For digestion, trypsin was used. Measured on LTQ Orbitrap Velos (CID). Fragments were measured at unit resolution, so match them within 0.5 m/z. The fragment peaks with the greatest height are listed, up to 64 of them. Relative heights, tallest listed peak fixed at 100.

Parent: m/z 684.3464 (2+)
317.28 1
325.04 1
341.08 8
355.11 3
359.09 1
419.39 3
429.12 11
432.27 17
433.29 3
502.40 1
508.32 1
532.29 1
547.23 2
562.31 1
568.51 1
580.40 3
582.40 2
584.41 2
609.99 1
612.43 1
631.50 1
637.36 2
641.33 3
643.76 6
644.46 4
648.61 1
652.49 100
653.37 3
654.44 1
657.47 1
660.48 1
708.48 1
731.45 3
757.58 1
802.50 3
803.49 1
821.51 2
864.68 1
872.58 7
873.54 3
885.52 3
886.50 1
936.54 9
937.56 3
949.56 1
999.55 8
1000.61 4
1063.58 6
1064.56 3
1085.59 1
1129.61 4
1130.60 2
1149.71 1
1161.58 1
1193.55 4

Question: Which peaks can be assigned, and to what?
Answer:
m/z 432.27: y4
m/z 731.45: y7 +ALD
m/z 802.50: y8 +A
m/z 419.39: b1 +[+304.2054]-N
m/z 936.54: b6
m/z 1193.55: b9 +AAD
m/z 433.29: y4 isotope
m/z 937.56: b6 isotope

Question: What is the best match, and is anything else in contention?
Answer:
* [+304.2054]-NM[+15.9949]AALDAADR | 0.99

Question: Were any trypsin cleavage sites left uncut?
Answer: Missed sites: 0.

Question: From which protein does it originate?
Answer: CDP-diacylglycerol--inositol 3-phosphatidyltransferase (Cdipt, P70500, Rattus norvegicus), residues 200 to 209.